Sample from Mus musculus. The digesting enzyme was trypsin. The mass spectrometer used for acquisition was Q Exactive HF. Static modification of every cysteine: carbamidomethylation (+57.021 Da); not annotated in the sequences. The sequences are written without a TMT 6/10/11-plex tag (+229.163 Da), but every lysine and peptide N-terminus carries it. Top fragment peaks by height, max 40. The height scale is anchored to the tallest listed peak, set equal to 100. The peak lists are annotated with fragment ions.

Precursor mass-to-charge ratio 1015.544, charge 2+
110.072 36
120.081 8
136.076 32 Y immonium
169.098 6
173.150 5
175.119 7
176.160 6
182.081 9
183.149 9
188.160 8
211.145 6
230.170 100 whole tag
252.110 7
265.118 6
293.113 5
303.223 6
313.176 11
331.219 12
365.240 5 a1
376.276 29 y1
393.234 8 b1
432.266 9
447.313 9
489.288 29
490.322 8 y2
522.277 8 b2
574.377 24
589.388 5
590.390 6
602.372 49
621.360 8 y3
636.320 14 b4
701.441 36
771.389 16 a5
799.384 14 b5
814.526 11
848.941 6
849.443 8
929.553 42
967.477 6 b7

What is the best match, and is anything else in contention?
{"YEGGYPALTEVMNK": "99%"}

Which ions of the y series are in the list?
y1, y2 and y3.

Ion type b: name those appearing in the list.
b1, b2, b4, b5 and b7.